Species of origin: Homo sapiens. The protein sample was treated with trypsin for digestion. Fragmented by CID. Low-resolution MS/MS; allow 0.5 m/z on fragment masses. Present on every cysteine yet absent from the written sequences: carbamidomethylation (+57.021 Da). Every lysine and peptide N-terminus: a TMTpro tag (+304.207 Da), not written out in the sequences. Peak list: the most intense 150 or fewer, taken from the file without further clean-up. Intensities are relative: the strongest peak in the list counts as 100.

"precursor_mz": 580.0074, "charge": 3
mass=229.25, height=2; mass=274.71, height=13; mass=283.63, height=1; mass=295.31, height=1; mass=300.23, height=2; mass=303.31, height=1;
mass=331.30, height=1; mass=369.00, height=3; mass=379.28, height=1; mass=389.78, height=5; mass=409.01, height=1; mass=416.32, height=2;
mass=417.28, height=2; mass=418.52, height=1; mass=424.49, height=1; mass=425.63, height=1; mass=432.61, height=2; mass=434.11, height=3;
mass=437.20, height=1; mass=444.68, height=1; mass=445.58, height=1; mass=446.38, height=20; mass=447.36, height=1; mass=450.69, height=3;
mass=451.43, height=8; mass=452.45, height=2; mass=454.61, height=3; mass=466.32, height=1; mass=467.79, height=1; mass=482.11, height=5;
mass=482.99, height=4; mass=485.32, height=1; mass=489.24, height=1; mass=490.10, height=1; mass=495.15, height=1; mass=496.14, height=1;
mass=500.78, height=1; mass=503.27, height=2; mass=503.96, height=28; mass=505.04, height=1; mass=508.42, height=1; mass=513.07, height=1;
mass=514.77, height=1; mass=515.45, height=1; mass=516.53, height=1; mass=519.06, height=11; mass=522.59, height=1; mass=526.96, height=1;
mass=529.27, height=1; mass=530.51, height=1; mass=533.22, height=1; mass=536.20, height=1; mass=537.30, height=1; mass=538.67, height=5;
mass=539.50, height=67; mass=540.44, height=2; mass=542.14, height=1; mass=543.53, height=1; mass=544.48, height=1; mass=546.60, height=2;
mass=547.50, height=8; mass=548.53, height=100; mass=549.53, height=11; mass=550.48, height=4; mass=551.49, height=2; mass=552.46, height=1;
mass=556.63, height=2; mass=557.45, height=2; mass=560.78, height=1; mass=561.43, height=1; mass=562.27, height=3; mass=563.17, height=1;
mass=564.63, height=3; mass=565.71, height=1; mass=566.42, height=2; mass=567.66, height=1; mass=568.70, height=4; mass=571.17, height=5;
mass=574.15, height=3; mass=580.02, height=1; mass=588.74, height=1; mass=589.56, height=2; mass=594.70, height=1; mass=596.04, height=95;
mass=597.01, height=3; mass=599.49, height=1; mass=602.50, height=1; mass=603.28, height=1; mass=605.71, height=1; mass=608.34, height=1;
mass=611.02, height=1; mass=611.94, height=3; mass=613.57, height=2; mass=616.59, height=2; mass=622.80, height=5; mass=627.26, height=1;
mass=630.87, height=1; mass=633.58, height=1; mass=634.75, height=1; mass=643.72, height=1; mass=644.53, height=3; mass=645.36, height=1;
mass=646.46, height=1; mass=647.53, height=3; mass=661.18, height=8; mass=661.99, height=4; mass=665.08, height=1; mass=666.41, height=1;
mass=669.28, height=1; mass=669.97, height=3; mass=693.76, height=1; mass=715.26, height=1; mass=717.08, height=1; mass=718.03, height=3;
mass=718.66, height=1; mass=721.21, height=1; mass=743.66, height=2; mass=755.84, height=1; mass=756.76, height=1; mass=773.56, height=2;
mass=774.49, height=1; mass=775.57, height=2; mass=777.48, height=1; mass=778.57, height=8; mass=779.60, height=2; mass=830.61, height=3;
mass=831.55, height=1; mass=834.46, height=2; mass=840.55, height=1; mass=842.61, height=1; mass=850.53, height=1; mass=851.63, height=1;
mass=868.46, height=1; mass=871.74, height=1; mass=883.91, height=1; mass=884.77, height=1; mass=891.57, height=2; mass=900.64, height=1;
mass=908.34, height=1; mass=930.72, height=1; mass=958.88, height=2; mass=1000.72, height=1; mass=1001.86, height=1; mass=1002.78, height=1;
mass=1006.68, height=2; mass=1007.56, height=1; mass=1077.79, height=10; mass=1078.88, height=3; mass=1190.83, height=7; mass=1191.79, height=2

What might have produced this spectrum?
1. LNDMIDAIPK, 99%

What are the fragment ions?
451.43	y1
548.53	y2
274.71	y2++
661.18	y9++
647.53	b3
778.57	b4
446.38	b5++
1006.68	b6
503.96	b6++
1077.79	b7
539.50	b7++
1190.83	b8
596.04	b8++
830.61	y5-NH3
452.45	y1 isotope
549.53	y2 isotope
779.60	b4 isotope
831.55	y5-NH3 isotope
1007.56	b6 isotope
1078.88	b7 isotope
1191.79	b8 isotope

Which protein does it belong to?
Gametogenetin-binding protein 2 (GGNBP2, Q9H3C7), residues 146 to 155.

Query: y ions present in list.
y1, y2 and y9.

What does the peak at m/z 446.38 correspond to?
m/z 446.38 is assigned as b5++, that is, the first 5 residues (LNDMI), charge 2+.